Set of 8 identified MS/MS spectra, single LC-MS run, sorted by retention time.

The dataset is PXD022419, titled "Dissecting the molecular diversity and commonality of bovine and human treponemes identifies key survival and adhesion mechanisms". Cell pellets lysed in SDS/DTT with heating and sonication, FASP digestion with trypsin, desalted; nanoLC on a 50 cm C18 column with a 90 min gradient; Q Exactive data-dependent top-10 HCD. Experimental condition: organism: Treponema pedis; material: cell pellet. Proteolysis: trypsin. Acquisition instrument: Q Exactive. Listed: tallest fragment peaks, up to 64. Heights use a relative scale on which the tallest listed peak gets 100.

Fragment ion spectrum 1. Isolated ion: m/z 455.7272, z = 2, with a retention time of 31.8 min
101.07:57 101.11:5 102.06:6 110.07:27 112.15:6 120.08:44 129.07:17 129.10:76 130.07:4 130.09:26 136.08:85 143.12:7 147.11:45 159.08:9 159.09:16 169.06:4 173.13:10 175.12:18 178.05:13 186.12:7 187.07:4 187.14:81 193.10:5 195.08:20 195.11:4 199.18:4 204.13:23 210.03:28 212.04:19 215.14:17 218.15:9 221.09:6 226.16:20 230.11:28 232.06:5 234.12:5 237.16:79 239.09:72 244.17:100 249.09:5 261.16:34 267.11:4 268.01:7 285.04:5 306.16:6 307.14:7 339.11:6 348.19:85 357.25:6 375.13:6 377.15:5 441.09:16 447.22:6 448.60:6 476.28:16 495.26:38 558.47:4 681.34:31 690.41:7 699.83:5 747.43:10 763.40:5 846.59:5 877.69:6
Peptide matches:
* TQWFSGGK (99%)
Annotation:
101.07 57 unknown
101.11 5 imm. K
102.06 6 unknown
110.07 27 unknown
112.15 6 unknown
120.08 44 imm. F
129.07 17 unknown
129.10 76 y1-H2O
130.07 4 unknown
130.09 26 y1-NH3
136.08 85 unknown
143.12 7 unknown
147.11 45 y1
159.08 9 unknown
159.09 16 imm. W
169.06 4 unknown
173.13 10 unknown
175.12 18 unknown
178.05 13 unknown
186.12 7 y2-H2O
187.07 4 unknown
187.14 81 unknown
193.10 5 unknown
195.08 20 unknown
195.11 4 unknown
199.18 4 unknown
204.13 23 y2
210.03 28 unknown
212.04 19 unknown
215.14 17 unknown
218.15 9 unknown
221.09 6 unknown
226.16 20 unknown
230.11 28 b2
232.06 5 unknown
234.12 5 unknown
237.16 79 unknown
239.09 72 unknown
244.17 100 unknown
249.09 5 unknown
261.16 34 y3
267.11 4 unknown
268.01 7 unknown
285.04 5 unknown
306.16 6 unknown
307.14 7 unknown
339.11 6 unknown
348.19 85 y4
357.25 6 unknown
375.13 6 unknown
377.15 5 unknown
441.09 16 unknown
447.22 6 unknown
448.60 6 unknown
476.28 16 unknown
495.26 38 y5
558.47 4 unknown
681.34 31 y6
690.41 7 unknown
699.83 5 unknown
747.43 10 unknown
763.40 5 unknown
846.59 5 unknown
877.69 6 unknown

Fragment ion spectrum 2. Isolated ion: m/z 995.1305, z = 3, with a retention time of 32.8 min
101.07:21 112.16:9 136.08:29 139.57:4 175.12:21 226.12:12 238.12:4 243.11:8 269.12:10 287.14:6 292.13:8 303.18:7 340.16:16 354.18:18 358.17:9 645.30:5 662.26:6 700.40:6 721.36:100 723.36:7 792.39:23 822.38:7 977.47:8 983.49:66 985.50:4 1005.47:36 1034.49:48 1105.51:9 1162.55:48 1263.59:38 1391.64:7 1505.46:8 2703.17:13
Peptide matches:
* QGTAPQQAGYGNQQYQTGAGGQAPSAYQR (90%)
Annotation:
101.07 21 a1
112.16 9 unknown
136.08 29 imm. Y
139.57 4 unknown
175.12 21 y1
226.12 12 int. PQ
238.12 4 unknown
243.11 8 int. NQ
269.12 10 b3-H2O
287.14 6 b3
292.13 8 int. QY
303.18 7 y2
340.16 16 b4-H2O
354.18 18 int. PQQ
358.17 9 b4
645.30 5 int. PQQAGY
662.26 6 unknown
700.40 6 unknown
721.36 100 y6
723.36 7 unknown
792.39 23 y7
822.38 7 b9-NH3
977.47 8 y9
983.49 66 unknown
985.50 4 unknown
1005.47 36 unknown
1034.49 48 y10
1105.51 9 y11
1162.55 48 y12
1263.59 38 y13
1391.64 7 y14
1505.46 8 unknown
2703.17 13 unknown

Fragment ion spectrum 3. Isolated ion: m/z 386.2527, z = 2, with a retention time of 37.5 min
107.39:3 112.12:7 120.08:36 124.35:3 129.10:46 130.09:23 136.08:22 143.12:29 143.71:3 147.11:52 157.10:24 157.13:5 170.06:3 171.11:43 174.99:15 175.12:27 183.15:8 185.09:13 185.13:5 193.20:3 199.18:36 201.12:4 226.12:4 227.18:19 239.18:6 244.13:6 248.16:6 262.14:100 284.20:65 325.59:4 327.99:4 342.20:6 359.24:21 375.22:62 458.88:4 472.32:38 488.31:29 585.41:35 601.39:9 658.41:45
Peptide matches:
* IGIIIDK (99%)
Annotation:
107.39 3 unknown
112.12 7 unknown
120.08 36 unknown
124.35 3 unknown
129.10 46 y1-H2O
130.09 23 y1-NH3
136.08 22 unknown
143.12 29 a2
143.71 3 unknown
147.11 52 y1
157.10 24 unknown
157.13 5 unknown
170.06 3 unknown
171.11 43 b2
174.99 15 unknown
175.12 27 unknown
183.15 8 unknown
185.09 13 unknown
185.13 5 unknown
193.20 3 unknown
199.18 36 int. II-CO
201.12 4 unknown
226.12 4 unknown
227.18 19 int. II
239.18 6 unknown
244.13 6 y2-H2O
248.16 6 unknown
262.14 100 y2
284.20 65 b3
325.59 4 unknown
327.99 4 unknown
342.20 6 int. IID
359.24 21 unknown
375.22 62 y3
458.88 4 unknown
472.32 38 unknown
488.31 29 y4
585.41 35 unknown
601.39 9 y5
658.41 45 y6

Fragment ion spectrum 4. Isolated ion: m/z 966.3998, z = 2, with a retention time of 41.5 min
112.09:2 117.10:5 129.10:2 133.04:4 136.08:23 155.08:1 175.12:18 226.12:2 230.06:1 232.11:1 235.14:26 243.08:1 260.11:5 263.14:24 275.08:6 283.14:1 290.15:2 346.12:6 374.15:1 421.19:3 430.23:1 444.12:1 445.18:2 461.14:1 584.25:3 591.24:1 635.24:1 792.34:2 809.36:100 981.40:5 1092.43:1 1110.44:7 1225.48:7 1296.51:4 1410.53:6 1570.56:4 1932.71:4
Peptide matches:
* YVVC[+57.0215]NADEGDPGAYMDR (99%)
Annotation:
112.09 2 imm. R-NH3
117.10 5 unknown
129.10 2 unknown
133.04 4 imm. C(cam)
136.08 23 imm. Y
155.08 1 int. PG
175.12 18 y1
226.12 2 int. PGA
230.06 1 unknown
232.11 1 int. VC[+57.0215]-CO
235.14 26 a2
243.08 1 unknown
260.11 5 int. VC[+57.0215]
263.14 24 b2
275.08 6 int. C[+57.0215]N
283.14 1 unknown
290.15 2 y2
346.12 6 int. C[+57.0215]NA
374.15 1 int. VC[+57.0215]N
421.19 3 y3
430.23 1 unknown
444.12 1 unknown
445.18 2 int. VC[+57.0215]NA
461.14 1 int. C[+57.0215]NAD
584.25 3 y4
591.24 1 unknown
635.24 1 unknown
792.34 2 y7-NH3
809.36 100 y7
981.40 5 y9
1092.43 1 y10-H2O
1110.44 7 y10
1225.48 7 y11
1296.51 4 y12
1410.53 6 unknown
1570.56 4 y14
1932.71 4 unknown

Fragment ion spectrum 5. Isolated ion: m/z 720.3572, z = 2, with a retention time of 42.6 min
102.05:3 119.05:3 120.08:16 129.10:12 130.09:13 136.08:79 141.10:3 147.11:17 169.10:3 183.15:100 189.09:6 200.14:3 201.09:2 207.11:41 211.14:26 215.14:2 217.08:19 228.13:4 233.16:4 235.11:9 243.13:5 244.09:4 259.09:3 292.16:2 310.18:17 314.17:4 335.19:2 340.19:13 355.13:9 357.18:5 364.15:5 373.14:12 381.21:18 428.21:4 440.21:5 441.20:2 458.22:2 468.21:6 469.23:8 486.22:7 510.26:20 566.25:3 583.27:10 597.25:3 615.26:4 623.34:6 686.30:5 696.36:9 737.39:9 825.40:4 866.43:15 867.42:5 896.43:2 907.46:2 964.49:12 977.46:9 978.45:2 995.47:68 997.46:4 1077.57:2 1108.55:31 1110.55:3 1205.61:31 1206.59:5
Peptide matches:
* YAPIEENIEAYK (99%)
Annotation:
102.05 3 imm. E
119.05 3 unknown
120.08 16 unknown
129.10 12 y1-H2O
130.09 13 y1-NH3
136.08 79 imm. Y
141.10 3 int. AP-CO
147.11 17 y1
169.10 3 int. AP
183.15 100 int. PI-CO
189.09 6 unknown
200.14 3 int. NI-CO
201.09 2 int. EA
207.11 41 a2
211.14 26 int. PI
215.14 2 int. IE-CO
217.08 19 unknown
228.13 4 int. NI
233.16 4 unknown
235.11 9 b2
243.13 5 int. IE
244.09 4 int. EN
259.09 3 int. EE
292.16 2 y2-H2O
310.18 17 y2
314.17 4 int. IEA
335.19 2 unknown
340.19 13 int. PIE
355.13 9 int. EEN-H2O
357.18 5 int. ENI
364.15 5 int. EAY
373.14 12 int. EEN
381.21 18 y3
428.21 4 int. NIEA
440.21 5 unknown
441.20 2 unknown
458.22 2 unknown
468.21 6 unknown
469.23 8 int. PIEE
486.22 7 unknown
510.26 20 y4
566.25 3 unknown
583.27 10 int. PIEEN
597.25 3 unknown
615.26 4 unknown
623.34 6 y5
686.30 5 unknown
696.36 9 int. PIEENI
737.39 9 y6
825.40 4 unknown
866.43 15 y7
867.42 5 unknown
896.43 2 unknown
907.46 2 unknown
964.49 12 unknown
977.46 9 y8-H2O
978.45 2 y8-NH3
995.47 68 y8
997.46 4 unknown
1077.57 2 unknown
1108.55 31 y9
1110.55 3 unknown
1205.61 31 y10
1206.59 5 unknown

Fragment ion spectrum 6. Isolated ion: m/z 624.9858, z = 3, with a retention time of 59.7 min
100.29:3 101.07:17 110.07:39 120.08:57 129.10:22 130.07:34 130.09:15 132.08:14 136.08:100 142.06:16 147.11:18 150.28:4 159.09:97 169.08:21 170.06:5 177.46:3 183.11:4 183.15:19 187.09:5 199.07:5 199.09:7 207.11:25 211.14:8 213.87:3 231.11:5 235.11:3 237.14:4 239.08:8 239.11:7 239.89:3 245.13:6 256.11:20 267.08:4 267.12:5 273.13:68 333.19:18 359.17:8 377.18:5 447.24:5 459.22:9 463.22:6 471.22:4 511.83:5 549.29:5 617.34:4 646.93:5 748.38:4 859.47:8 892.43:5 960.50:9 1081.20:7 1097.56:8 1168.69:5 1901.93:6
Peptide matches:
* NWFTQVHTIEGLNWK (98%)
Annotation:
100.29 3 unknown
101.07 17 imm. Q
110.07 39 imm. H
120.08 57 imm. F
129.10 22 y1-H2O
130.07 34 unknown
130.09 15 y1-NH3
132.08 14 unknown
136.08 100 unknown
142.06 16 unknown
147.11 18 y1
150.28 4 unknown
159.09 97 imm. W
169.08 21 unknown
170.06 5 unknown
177.46 3 unknown
183.11 4 unknown
183.15 19 unknown
187.09 5 unknown
199.07 5 unknown
199.09 7 unknown
207.11 25 unknown
211.14 8 unknown
213.87 3 unknown
231.11 5 unknown
235.11 3 unknown
237.14 4 int. VH
239.08 8 unknown
239.11 7 int. HT
239.89 3 unknown
245.13 6 unknown
256.11 20 unknown
267.08 4 unknown
267.12 5 unknown
273.13 68 a2
333.19 18 y2
359.17 8 int. FTQ-H2O
377.18 5 int. FTQ
447.24 5 y3
459.22 9 unknown
463.22 6 unknown
471.22 4 unknown
511.83 5 unknown
549.29 5 y9++
617.34 4 y5
646.93 5 unknown
748.38 4 unknown
859.47 8 y7
892.43 5 unknown
960.50 9 unknown
1081.20 7 unknown
1097.56 8 y9
1168.69 5 unknown
1901.93 6 unknown

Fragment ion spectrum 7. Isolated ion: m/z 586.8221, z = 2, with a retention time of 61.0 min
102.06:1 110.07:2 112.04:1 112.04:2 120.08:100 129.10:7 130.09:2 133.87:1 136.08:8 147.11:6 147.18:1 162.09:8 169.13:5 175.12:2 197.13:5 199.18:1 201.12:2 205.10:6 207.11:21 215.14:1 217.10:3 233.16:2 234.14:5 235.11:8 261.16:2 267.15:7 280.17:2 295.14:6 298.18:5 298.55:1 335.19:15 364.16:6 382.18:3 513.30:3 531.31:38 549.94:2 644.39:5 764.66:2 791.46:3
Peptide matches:
* FSFFLPVTSK (99%)
Annotation:
102.06 1 unknown
110.07 2 unknown
112.04 1 unknown
112.04 2 unknown
120.08 100 imm. F
129.10 7 y1-H2O
130.09 2 y1-NH3
133.87 1 unknown
136.08 8 unknown
147.11 6 y1
147.18 1 unknown
162.09 8 unknown
169.13 5 int. PV-CO
175.12 2 unknown
197.13 5 int. PV
199.18 1 unknown
201.12 2 int. VT
205.10 6 unknown
207.11 21 a2
215.14 1 unknown
217.10 3 b2-H2O
233.16 2 int. FL-CO
234.14 5 y2
235.11 8 b2
261.16 2 int. FL
267.15 7 int. FF-CO
280.17 2 int. PVT-H2O
295.14 6 int. FF
298.18 5 int. PVT
298.55 1 unknown
335.19 15 y3
364.16 6 b3-H2O
382.18 3 b3
513.30 3 y5-H2O
531.31 38 y5
549.94 2 unknown
644.39 5 y6
764.66 2 unknown
791.46 3 unknown

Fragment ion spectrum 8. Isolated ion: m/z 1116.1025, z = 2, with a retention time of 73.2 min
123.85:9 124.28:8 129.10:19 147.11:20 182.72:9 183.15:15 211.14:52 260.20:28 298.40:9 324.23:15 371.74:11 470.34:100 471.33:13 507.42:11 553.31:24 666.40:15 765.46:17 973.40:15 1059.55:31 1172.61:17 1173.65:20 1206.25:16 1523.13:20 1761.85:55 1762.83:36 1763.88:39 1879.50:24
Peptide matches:
* AIRPDIVYMLINC[+57.0215]SDPLLK (90%)
Annotation:
123.85 9 unknown
124.28 8 unknown
129.10 19 y1-H2O
147.11 20 y1
182.72 9 unknown
183.15 15 int. PL-CO
211.14 52 int. PL
260.20 28 y2
298.40 9 unknown
324.23 15 int. PLL
371.74 11 unknown
470.34 100 y4
471.33 13 unknown
507.42 11 unknown
553.31 24 b5
666.40 15 b6
765.46 17 b7
973.40 15 unknown
1059.55 31 b9
1172.61 17 unknown
1173.65 20 unknown
1206.25 16 unknown
1523.13 20 unknown
1761.85 55 b15
1762.83 36 unknown
1763.88 39 unknown
1879.50 24 unknown